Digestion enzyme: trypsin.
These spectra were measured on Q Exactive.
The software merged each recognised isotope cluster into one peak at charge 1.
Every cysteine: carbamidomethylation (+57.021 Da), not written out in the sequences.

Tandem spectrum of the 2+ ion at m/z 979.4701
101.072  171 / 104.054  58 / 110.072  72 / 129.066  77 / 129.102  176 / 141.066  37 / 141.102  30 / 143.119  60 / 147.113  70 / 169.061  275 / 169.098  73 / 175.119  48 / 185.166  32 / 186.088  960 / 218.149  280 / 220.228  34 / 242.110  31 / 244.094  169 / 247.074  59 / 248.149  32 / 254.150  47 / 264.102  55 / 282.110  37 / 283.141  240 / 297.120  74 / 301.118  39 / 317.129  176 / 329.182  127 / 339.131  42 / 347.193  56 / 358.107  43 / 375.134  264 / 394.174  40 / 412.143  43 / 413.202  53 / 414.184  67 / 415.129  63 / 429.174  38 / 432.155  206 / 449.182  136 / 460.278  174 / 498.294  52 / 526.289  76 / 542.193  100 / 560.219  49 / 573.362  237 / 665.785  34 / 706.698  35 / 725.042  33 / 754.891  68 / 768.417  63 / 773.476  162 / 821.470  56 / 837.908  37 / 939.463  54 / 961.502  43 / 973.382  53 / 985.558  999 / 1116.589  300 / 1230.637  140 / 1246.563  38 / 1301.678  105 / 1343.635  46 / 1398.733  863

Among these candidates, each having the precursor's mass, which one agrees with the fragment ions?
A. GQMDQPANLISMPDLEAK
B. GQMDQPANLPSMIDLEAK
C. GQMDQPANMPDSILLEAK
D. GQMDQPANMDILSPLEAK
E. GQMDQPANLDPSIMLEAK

C

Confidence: almost certain
Ion assignments: 101.07 -> immonium Q | 104.05 -> immonium M | 129.10 -> y1-H2O | 141.10 -> int PA-CO | 147.11 -> y1 | 169.06 -> b2-NH3 | 169.10 -> int PA | 186.09 -> b2 | 218.15 -> y2 | 244.09 -> int DQ | 247.07 -> int MD | 283.14 -> int PAN | 317.13 -> b3 | 329.18 -> y3-H2O | 347.19 -> y3 | 375.13 -> int QMD | 413.20 -> int PDSI | 414.18 -> int PANM | 415.13 -> b4-NH3 | 432.16 -> b4 | 460.28 -> y4 | 526.29 -> int PDSIL | 560.22 -> b5 | 573.36 -> y5 | 754.89 -> y14-H2O^2 | 773.48 -> y7 | 973.38 -> b9 | 985.56 -> y9 | 1116.59 -> y10 | 1230.64 -> y11 | 1301.68 -> y12 | 1398.73 -> y13